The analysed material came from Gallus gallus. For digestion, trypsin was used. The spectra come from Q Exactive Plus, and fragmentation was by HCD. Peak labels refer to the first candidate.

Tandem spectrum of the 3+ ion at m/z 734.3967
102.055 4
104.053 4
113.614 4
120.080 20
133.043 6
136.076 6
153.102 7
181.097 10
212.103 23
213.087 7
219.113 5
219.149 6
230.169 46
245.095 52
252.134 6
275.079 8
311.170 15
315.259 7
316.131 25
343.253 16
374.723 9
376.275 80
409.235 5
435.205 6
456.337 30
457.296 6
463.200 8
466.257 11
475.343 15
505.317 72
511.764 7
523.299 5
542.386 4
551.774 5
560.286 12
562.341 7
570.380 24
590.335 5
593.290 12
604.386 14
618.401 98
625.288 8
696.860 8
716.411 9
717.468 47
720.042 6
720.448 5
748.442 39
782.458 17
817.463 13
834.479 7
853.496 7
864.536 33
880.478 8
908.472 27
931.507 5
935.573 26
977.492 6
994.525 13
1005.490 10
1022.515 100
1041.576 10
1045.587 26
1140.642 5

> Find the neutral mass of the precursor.
The calculation (m/z − 1.00728) × 3 returns 2200.168 Da.

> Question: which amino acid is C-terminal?
K, that is, lysine.

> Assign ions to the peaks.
{"102.055": "immonium E", "104.053": "immonium M", "120.080": "immonium F", "133.043": "immonium C(cam)", "136.076": "immonium Y", "212.103": "int(NP)", "219.113": "int(AF)", "230.169": "cleaved tag", "245.095": "int(PM[Oxidation])", "275.079": "int(C[Carbamidomethyl]N)", "315.259": "a1", "316.131": "int(PM[Oxidation]A)", "343.253": "b1", "376.275": "y1", "456.337": "b2", "463.200": "int(PM[Oxidation]AF)", "505.317": "y2", "590.335": "y8++", "618.401": "y3", "717.468": "y4", "720.448": "a4", "748.442": "b4", "864.536": "y5", "880.478": "a5", "908.472": "b5", "935.573": "y6", "994.525": "a6", "1005.490": "b6-NH3", "1022.515": "b6"}

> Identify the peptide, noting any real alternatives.
[TMT6plex]-LLYEC[Carbamidomethyl]NPM[Oxidation]AFVIEK[TMT6plex] (high)